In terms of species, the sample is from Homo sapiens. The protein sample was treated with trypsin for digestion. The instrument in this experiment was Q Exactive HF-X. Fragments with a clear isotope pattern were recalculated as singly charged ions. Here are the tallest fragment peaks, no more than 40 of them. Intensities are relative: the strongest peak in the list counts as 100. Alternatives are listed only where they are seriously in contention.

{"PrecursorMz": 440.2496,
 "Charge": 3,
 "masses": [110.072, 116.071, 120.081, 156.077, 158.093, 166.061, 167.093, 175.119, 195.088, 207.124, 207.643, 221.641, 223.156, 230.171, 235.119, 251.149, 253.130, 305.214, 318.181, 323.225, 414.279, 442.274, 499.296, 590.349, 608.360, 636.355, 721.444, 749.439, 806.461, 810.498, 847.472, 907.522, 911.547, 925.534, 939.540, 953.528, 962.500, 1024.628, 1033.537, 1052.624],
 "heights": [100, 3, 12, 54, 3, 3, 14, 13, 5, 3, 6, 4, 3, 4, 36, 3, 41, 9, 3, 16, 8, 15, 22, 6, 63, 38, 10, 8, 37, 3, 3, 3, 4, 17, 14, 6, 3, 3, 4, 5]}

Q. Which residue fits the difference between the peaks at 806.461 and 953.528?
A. Spacing 147.067 -> phenylalanine (F), residue mass 147.068.

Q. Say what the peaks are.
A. 156.077 y1 +H | 253.130 y2 +P | 442.274 b1 +(tmtpro)-H | 221.641 b1^2 | 499.296 b2 +G | 636.355 b3 +H | 749.439 b4 +L | 806.461 b5 +G | 953.528 b6 +F | 235.119 y2-H2O | 414.279 a1 | 608.360 a3 | 721.444 a4 | 925.534 a6 | 167.093 int GH-CO | 195.088 int GH | 223.156 int HL-CO | 251.149 int HL | 318.181 int LGF | 110.072 H immonium | 120.081 F immonium | 305.214 whole tag

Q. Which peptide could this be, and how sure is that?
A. (tmtpro)-HGHLGFLPH
Assignment confidence: confident
Lower-ranked matches: nothing close

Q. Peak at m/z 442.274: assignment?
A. m/z 442.274 is identified as b1, representing the first residue (H), charge 1+.